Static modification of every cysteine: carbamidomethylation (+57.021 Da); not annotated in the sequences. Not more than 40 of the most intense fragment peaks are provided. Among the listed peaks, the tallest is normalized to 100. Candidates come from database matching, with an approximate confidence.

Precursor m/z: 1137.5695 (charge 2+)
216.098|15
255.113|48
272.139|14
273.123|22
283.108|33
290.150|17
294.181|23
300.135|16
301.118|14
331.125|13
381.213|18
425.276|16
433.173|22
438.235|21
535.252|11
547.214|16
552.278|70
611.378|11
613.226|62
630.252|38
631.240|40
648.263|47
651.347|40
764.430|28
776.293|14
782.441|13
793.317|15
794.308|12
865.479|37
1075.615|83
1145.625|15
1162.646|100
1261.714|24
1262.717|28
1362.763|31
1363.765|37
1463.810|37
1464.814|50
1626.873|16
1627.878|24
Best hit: (+42.01)-QFDNTYTTVSPLTLVNGSFK, probability 0.80 or something else, probability 0.20
Observed mass: 2273.124 Da
Peaks accounted for:
y2: 294.181
y3: 381.213
y4: 438.235
y5: 552.278
y6: 651.347
y7: 764.430
y8: 865.479
y10: 1075.615
y11: 1162.646
y12: 1261.714
y13: 1362.763
y14: 1463.810
y15: 1626.873
b3: 433.173
b4: 547.214
b5: 648.263
y5-NH3: 535.252
y11-NH3: 1145.625
b2-H2O: 300.135
b2-NH3: 301.118
b5-H2O: 630.252
b5-NH3: 631.240
b6-H2O: 793.317
a2: 290.150
int. NT: 216.098
int. DNT: 331.125
int. PLTL: 425.276
y12 iso1: 1262.717
y13 iso1: 1363.765
y14 iso1: 1464.814
y15 iso1: 1627.878

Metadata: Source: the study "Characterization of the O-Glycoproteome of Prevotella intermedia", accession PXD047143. The sample comes from Prevotella intermedia ATCC 25611 = DSM 20706. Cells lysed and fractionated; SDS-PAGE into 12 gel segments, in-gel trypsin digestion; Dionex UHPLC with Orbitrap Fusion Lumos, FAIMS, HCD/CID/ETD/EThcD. Sample details: strain: ATCC 25611. Peptides were generated by digestion with trypsin. Mass spectrometer used: Orbitrap Fusion Lumos.